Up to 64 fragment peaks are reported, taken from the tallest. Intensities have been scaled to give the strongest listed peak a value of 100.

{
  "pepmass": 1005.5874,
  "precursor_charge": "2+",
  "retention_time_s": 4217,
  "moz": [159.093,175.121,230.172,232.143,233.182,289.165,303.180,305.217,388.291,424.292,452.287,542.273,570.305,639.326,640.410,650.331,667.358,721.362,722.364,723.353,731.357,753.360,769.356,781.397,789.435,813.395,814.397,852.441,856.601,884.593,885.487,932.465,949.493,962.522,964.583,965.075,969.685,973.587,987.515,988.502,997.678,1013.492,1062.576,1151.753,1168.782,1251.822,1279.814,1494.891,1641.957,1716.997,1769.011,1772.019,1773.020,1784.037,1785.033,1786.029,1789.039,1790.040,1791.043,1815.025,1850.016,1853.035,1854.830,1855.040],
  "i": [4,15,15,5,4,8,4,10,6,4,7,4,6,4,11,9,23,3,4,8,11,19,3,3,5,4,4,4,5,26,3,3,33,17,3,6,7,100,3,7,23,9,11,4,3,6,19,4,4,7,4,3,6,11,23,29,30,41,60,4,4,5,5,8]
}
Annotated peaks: 175.121 is y1, 232.143 is y2, 305.217 is cleaved tag, 424.292 is a1, 452.287 is b1, 570.305 is y6-64, 640.410 is b6^2, 667.358 is y7-64, 731.357 is y7, 852.441 is y9-64, 856.601 is a2, 884.593 is b2, 949.493 is y10-64, 969.685 is a3, 973.587 is precursor-64^2, 997.678 is b3, 1013.492 is y10, 1062.576 is y11-64, 1151.753 is b5, 1251.822 is a6, 1279.814 is b6, 1494.891 is y12-64
Top hit: [TMTpro]-FK[TMTpro]LPGQPPASM[Oxidation]GR
Conf.: very strong, 99%
PTMs: a TMTpro tag on the N-terminus, a TMTpro tag on K2 and oxidation on M11 | Share of listed intensity explained: 46% | Protein match: Rab GDP dissociation inhibitor beta (Gdi2, Q61598) | Residues: 56-68 | Taxon: Mus musculus | Precursor neutral mass: 2009.160 Da | Order taken from the database: P4-G5, P7-M11

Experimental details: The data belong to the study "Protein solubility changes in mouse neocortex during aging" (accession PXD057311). This one is from Mus musculus. Neocortex tissue fractions run on short gels, in-gel trypsin digestion, TMT 18-plex labelling, pooling, basic pH reverse phase fractionation, nano C18 LC-MS/MS (90 min gradient) in data-dependent HCD mode on an Orbitrap. Sample details: run type: fraction series; material: neocortex; fraction: basic pH fraction 42. Proteolytic enzyme: trypsin. The fragmentation method was HCD, and the measurements were made on Orbitrap Exploris 480.